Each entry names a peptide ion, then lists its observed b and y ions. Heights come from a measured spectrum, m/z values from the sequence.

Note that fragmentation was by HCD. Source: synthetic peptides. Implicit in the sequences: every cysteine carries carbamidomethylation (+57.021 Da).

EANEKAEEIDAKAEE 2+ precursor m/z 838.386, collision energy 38
148.060=22 [y1] 201.087=100 [b2] 277.103=9 [y2] 315.130=58 [b3] 348.140=10 [y3] 444.173=31 [b4] 451.199=3 [b8++] 476.235=54 [y4]
547.272=36 [y5] 565.254=3 [b10++] 572.267=17 [b5] 616.804=5 [y11++] 643.305=37 [b6] 662.299=16 [y6] 664.820=1 [b12++] 700.339=11 [b13++]
738.347=1 [y13++] 764.860=2 [b14++] 772.347=21 [b7] 775.383=8 [y7] 901.390=20 [b8] 904.426=5 [y8] 1014.474=9 [b9] 1033.468=6 [y9]
1104.505=9 [y10] 1129.501=15 [b10] 1200.538=11 [b11] 1232.600=5 [y11] 1328.633=1 [b12]

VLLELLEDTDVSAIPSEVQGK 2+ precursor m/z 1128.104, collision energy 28
147.113=2 [y1] 204.134=3 [y2] 326.244=4 [b3] 332.193=9 [y3] 431.261=6 [y4] 455.286=12 [b4] 568.370=14 [b5] 647.336=2 [y6]
681.455=5 [b6] 744.389=100 [y7] 810.497=5 [b7] 857.473=14 [y8] 925.524=5 [b8] 928.510=9 [y9] 1015.542=20 [y10] 1026.572=6 [b9]
1114.610=7 [y11] 1141.599=14 [b10] 1229.637=6 [y12] 1240.667=11 [b11] 1330.685=6 [y13] 1398.736=4 [b13] 1445.712=10 [y14] 1574.754=10 [y15]
1687.839=3 [y16]

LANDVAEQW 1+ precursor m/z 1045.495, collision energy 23
185.128=1 [b2] 205.097=4 [y1] 299.171=3 [b3] 333.156=15 [y2] 414.198=17 [b4] 462.198=8 [y3] 513.267=46 [b5] 533.235=26 [y4]
584.304=39 [b6] 632.304=9 [y5] 713.346=57 [b7] 747.331=4 [y6] 841.405=100 [b8] 861.374=11 [y7] 932.411=2 [y8]